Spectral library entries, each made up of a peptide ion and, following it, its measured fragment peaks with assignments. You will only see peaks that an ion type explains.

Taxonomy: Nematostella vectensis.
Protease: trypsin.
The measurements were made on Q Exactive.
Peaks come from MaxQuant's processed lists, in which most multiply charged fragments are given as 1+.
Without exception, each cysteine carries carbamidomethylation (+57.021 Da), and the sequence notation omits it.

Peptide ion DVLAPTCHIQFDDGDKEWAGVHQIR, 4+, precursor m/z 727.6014
2693.2742	12 (y23),
2580.1992	38 (y22),
2562.1951	4 (y22-H2O),
2509.1631	100 (y21),
2491.1479	9 (y21-H2O),
2412.1167	11 (y20),
2311.0715	8 (y19),
2151.0332	10 (y18),
2013.9685	6 (y17),
1900.8831	7 (y16),
1883.8615	6 (y16-NH3),
1772.8267	8 (y15),
1510.7415	7 (y13),
1223.6667	5 (y10),
1095.5652	5 (y9),
966.5257	15 (y8),
813.3829	5 (y14++),
780.4482	12 (y7),
737.3361	3 (int PTCHIQ),
709.4128	12 (y6),
698.3589	4 (y12++),
553.3207	7 (y4),
496.1987	3 (int PTCH),
399.2245	3 (b4),
328.1867	16 (b3),
215.1025	20 (b2)
Est. probability: 0.99

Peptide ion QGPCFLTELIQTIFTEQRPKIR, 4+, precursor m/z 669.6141
1743.0283	11 (y14),
1629.9419	40 (y13),
1516.8575	100 (y12),
1499.8372	38 (y12-NH3),
1498.8450	12 (y12-H2O),
1388.8004	66 (y11),
1287.7520	26 (y10),
1174.6686	27 (y9),
1157.6398	4 (y9-NH3),
1046.4969	11 (b9),
1028.4885	4 (b9-H2O),
987.0709	3 (y16++),
933.4108	17 (b8),
928.0281	1 (y15-NH3++),
915.4001	18 (b8-H2O),
804.3673	2 (b7),
797.5112	7 (y6),
786.3585	14 (b7-H2O),
703.3239	6 (b6),
686.2984	3 (b6-NH3),
685.3107	2 (b6-H2O),
635.8677	1 (y10-NH3++),
590.2379	3 (b5),
573.2139	4 (b5-NH3),
514.2982	3 (y8++),
513.3502	3 (y4),
463.7781	1 (y7++),
443.1706	1 (b4),
426.1442	3 (b4-NH3),
344.1805	2 (int LTE),
283.1389	2 (b3),
242.1506	2 (int IQ),
231.0974	3 (int TE),
230.1137	1 (int QT),
215.1391	2 (int LT),
213.0865	2 (int TE-H2O),
212.1031	2 (int QT-H2O),
200.1393	2 (y3-NH3++),
187.1443	2 (int LT-CO)
Est. probability: 0.99

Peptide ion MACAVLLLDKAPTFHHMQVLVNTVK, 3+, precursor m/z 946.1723
2836.5012	100 (precursor),
2705.4836	3 (y24),
2634.4348	4 (y23),
2573.3289	4 (b23-H2O),
2490.2854	5 (b22),
2403.3599	11 (y21),
2376.2339	5 (b21),
2304.2864	40 (y20),
2277.1787	6 (b20),
2191.2014	33 (y19),
2164.0862	5 (b19),
2078.1179	37 (y18),
2060.1199	3 (y18-H2O),
1965.0353	25 (y17),
1947.0314	3 (y17-H2O),
1936.9731	3 (b17),
1850.0092	21 (y16),
1721.9128	17 (y15),
1650.8756	32 (y14),
1305.7062	7 (y11),
1237.7119	3 (y22++),
1186.6343	5 (b11),
1168.6501	20 (y10),
1031.5865	10 (y9),
903.4688	5 (b16++),
900.5496	5 (y8),
872.4673	4 (b8),
759.3890	9 (b7),
673.4223	3 (y6),
646.3049	10 (b6),
560.3419	3 (y5),
533.2206	14 (b5),
505.2279	5 (a5),
461.2724	7 (y4),
434.1523	13 (b4),
402.1804	4 (int ACAV),
363.1152	11 (b3),
331.1428	5 (int CAV),
303.1126	3 (int ACA)
Est. probability: 0.99

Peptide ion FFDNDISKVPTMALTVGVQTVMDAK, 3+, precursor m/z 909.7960
1680.8185	3 (b15),
1662.8173	8 (b15-H2O),
1466.6934	16 (b13),
1395.6504	5 (b12),
1264.6219	5 (b11),
1261.6796	10 (y12),
1148.5962	40 (y11),
1066.5189	37 (b9),
1047.5482	35 (y10),
967.4452	4 (b8),
948.4806	100 (y9),
891.4594	22 (y8),
792.3926	17 (y7),
775.3705	11 (y7-NH3),
752.3226	5 (b6),
725.3442	3 (b13-NH3++),
664.3323	20 (y6),
639.2401	10 (b5),
622.2157	3 (b5-NH3),
563.2848	7 (y5),
514.2708	8 (int PTMAL),
492.1746	5 (int FDND),
464.2171	16 (y4),
410.1707	5 (b3),
401.1857	11 (int PTMA),
345.1038	4 (int DND),
333.1769	9 (y3),
330.1480	5 (int PTM),
312.1383	4 (int PTM-H2O),
295.1437	8 (b2),
267.1491	14 (a2),
263.1044	3 (int FD),
218.1497	12 (y2),
216.1335	8 (int SK),
215.1388	11 (int LT),
201.1229	4 (y2-NH3),
199.1073	5 (int PT)
Est. probability: 0.99

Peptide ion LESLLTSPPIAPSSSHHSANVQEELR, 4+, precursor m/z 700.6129
2143.0557	4 (y20),
2056.0205	100 (y19),
2037.9963	7 (y19-H2O),
1958.9648	43 (y18),
1748.8313	30 (y16),
1677.7921	75 (y15),
1580.7272	2 (y14),
1182.5844	5 (y10),
1045.5260	9 (y9),
958.4975	3 (y8),
931.4694	2 (y17++),
887.4579	2 (y7),
841.4656	3 (b8),
830.8931	3 (y15-NH3++),
830.4025	4 (y15-H2O++),
744.4213	1 (b7),
726.4027	3 (b7-H2O),
674.3452	3 (y5),
546.2916	2 (y4),
466.2644	1 (int PIAPS),
443.2492	1 (b4),
425.2400	4 (b4-H2O),
379.2351	1 (int PPIA),
330.1666	4 (b3),
312.1553	4 (b3-H2O),
288.2032	5 (y2),
243.1338	9 (b2),
227.1750	1 (int LL),
215.1388	10 (a2),
201.1229	4 (int SL)
Est. probability: 0.99

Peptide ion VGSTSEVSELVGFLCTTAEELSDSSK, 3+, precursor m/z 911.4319
1644.7437	8 (y15),
1440.6759	8 (y13),
1327.5636	100 (y12),
1310.5380	9 (y12-NH3),
1292.6117	8 (b13),
1167.5409	83 (y11),
1145.5675	57 (b12),
1127.5520	9 (b12-H2O),
1088.5425	9 (b11),
1066.4901	73 (y10),
989.4700	28 (b10),
971.4666	8 (b10-H2O),
965.4421	77 (y9),
894.3965	58 (y8),
876.3961	29 (b9),
858.3929	7 (b9-H2O),
765.3526	39 (y7),
747.3447	8 (b8),
660.3248	7 (b7),
636.3171	27 (y6),
543.2411	8 (b6-H2O),
523.2344	49 (y5),
436.2038	24 (y4),
321.1771	28 (y3),
318.1803	7 (int GFL),
274.1221	8 (int LC),
234.1456	9 (y2),
217.0828	5 (int SE),
205.0967	6 (int GF),
201.1226	5 (int LS)
Est. probability: 0.99